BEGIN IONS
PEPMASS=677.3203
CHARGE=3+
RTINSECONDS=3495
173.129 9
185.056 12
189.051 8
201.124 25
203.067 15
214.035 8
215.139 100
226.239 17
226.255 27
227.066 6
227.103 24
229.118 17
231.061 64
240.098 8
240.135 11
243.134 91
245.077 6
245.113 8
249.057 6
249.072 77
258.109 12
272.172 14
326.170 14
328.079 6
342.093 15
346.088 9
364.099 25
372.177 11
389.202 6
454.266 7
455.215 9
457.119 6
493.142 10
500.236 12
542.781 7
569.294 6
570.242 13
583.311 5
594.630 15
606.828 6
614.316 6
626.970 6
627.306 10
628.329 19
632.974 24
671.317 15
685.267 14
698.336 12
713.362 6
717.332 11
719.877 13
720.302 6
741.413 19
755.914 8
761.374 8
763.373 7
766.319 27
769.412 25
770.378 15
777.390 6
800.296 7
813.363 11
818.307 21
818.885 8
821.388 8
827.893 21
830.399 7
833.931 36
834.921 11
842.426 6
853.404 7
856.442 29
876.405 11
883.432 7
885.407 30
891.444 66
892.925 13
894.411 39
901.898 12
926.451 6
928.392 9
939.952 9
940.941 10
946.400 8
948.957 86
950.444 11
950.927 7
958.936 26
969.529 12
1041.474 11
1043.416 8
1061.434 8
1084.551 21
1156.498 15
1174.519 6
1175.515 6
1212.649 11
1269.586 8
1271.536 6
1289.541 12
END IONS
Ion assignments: 249.072 y2 +DD, 364.099 y3 +D, 493.142 y4 +E, 818.307 y7 +PEV, 946.400 y8 +K, 1061.434 y9 +D, 1174.519 y10 +L, 1289.541 y11 +D, 894.411 y15^2, 958.936 y16^2 +E, 243.134 b2 +LE, 372.177 b3 +E, 500.236 b4 +Q, 628.329 b5 +K, 741.413 b6 +I, 856.442 b7 +D, 969.529 b8 +L, 1084.551 b9 +D, 542.781 b9^2, 1212.649 b10 +K, 606.828 b10^2, 719.877 b12^2 +PE, 769.412 b13^2 +V, 833.931 b14^2 +E, 891.444 b15^2 +D, 948.957 b16^2 +D, 231.061 y2-H2O, 346.088 y3-H2O, 800.296 y7-H2O, 928.392 y8-H2O, 1043.416 y9-H2O, 1156.498 y10-H2O, 1271.536 y11-H2O, 885.407 y15-H2O^2, 939.952 b16-H2O^2, 215.139 a2, 671.317 precursor-H2O^3, 201.124 int ID-CO, 227.066 int ED-H2O, 227.103 int PE, 229.118 int ID, 240.098 int EQ-H2O, 245.077 int ED, 258.109 int EQ, 326.170 int PEV, 454.266 int LDKP, 455.215 int PEVE, 570.242 int PEVED, 685.267 int PEVEDD, 1175.515 y10+i
Rank 1: LEEQKIDLDKPEVEDDD
Match probability: 99%
Calculated monoisotopic mass: 2028.9375 Da
Precursor error: +0.8 ppm
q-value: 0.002
Precursor neutral mass: 2028.939 Da

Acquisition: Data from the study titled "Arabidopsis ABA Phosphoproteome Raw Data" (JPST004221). The sample comes from Arabidopsis thaliana. Sample conditions: strain: Col-0; genotype: wild type; material: root; treatment: abscisic acid (ABA); dose: 50 µM; time: 0 min; extract: phosphopeptide enrichment (HAMMOC). Proteolytic enzyme: trypsin. Peptides were fragmented with HCD and the spectra were recorded on Q Exactive.